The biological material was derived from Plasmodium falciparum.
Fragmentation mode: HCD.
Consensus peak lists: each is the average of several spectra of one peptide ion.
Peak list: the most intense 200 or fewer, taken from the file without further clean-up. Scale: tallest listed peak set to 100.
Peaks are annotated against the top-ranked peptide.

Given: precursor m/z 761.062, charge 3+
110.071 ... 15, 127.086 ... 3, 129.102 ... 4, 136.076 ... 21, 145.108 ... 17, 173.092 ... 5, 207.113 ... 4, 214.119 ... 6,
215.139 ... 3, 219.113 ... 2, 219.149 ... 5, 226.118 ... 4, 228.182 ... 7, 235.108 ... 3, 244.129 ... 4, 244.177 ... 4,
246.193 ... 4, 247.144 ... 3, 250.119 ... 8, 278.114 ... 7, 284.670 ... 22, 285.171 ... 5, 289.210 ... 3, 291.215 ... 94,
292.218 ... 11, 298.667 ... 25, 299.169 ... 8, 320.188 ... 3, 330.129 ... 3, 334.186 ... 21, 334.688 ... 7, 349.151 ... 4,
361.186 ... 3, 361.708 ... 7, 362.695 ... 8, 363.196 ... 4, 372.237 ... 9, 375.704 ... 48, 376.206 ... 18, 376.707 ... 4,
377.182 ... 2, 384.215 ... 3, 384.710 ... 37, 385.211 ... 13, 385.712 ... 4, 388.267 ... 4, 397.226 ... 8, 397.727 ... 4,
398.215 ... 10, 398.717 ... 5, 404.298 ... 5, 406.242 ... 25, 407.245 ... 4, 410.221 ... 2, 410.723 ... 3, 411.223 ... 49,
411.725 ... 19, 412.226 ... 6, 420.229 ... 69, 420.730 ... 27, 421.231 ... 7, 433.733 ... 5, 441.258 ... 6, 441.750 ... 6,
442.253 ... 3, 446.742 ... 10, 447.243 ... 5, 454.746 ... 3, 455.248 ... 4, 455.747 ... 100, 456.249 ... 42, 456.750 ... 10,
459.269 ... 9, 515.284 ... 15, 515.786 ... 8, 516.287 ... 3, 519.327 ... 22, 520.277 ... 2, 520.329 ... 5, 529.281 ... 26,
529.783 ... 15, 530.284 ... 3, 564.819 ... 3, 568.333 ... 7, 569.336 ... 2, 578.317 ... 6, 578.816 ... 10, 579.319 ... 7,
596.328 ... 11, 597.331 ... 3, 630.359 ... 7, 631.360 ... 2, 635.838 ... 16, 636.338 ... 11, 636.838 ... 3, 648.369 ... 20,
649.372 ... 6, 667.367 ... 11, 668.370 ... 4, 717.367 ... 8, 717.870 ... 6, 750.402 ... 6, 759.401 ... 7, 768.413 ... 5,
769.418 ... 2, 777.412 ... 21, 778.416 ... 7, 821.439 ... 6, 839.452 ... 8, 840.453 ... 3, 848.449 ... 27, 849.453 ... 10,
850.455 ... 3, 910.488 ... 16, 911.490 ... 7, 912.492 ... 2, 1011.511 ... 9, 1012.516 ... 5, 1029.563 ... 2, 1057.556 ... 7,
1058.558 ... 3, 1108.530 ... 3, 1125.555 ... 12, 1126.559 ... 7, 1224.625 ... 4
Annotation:
  291.215 y1
  406.242 y2
  519.327 y3
  648.369 y4
  777.412 y5
  848.449 y6
  1011.511 y7
  1125.555 y8
  1224.625 y9
  244.177 b1
  372.237 b2
  459.269 b3
  596.328 b4
  298.667 b4²⁺
  667.367 b5
  334.186 b5²⁺
  768.413 b6
  384.710 b6²⁺
  839.452 b7
  420.229 b7²⁺
  910.488 b8
  455.747 b8²⁺
  1057.556 b9
  529.281 b9²⁺
  578.816 b10²⁺
  635.838 b11²⁺
  717.367 b12²⁺
  630.359 y4-H2O
  759.401 y5-H2O
  1108.530 y8-NH3
  441.258 b3-H2O
  578.317 b4-H2O
  750.402 b6-H2O
  375.704 b6-H2O²⁺
  821.439 b7-H2O
  411.223 b7-H2O²⁺
  446.742 b8-H2O²⁺
  520.277 b9-H2O²⁺
  568.333 a4
  1029.563 a9
  173.092 internal-AT
  207.113 internal-YA-CO
  214.119 internal-VN
  219.113 internal-AF
  219.149 internal-FV-CO
  226.118 internal-ATA-H2O
  235.108 internal-YA
  244.129 internal-ATA
  247.144 internal-FV
  250.119 internal-NY-CO
  278.114 internal-NY
  330.129 internal-AEE
  349.151 internal-NYA
  361.186 internal-FVN
  377.182 internal-VNY
  110.071 imm(H)
  136.076 imm(Y)
  145.108 tag ion
  292.218 y1 13C
  299.169 b4²⁺ 13C
  334.688 b5²⁺ 13C
  376.206 b6-H2O²⁺ 13C
  376.707 b6-H2O²⁺ 13C2
  385.211 b6²⁺ 13C
  385.712 b6²⁺ 13C2
  407.245 y2 13C
  411.725 b7-H2O²⁺ 13C
  412.226 b7-H2O²⁺ 13C2
  420.730 b7²⁺ 13C
  421.231 b7²⁺ 13C2
  447.243 b8-H2O²⁺ 13C
  456.249 b8²⁺ 13C
  456.750 b8²⁺ 13C2
  520.329 y3 13C
  529.783 b9²⁺ 13C
  530.284 b9²⁺ 13C2
  569.336 a4 13C
  579.319 b10²⁺ 13C
  597.331 b4 13C
  631.360 y4-H2O 13C
  636.338 b11²⁺ 13C
  636.838 b11²⁺ 13C2
  649.372 y4 13C
  668.370 b5 13C
  717.870 b12²⁺ 13C
  769.418 b6 13C
  778.416 y5 13C
  840.453 b7 13C
  849.453 y6 13C
  850.455 y6 13C2
  911.490 b8 13C
  912.492 b8 13C2
  1012.516 y7 13C
  1058.558 b9 13C
  1126.559 y8 13C
Assignment: [+144.1021]-VQSHATAAFVNYAEELDK[+144.1021]
Confidence in the match: 99%
Could also be: none close
Mods: an iTRAQ 4-plex tag on the N-terminus and an iTRAQ 4-plex tag on K18 | Chemical formula: C96[13C]6H157N25[15N]2O32 | Matched intensity: 88% | Backbone bonds with an ion: 17 of 17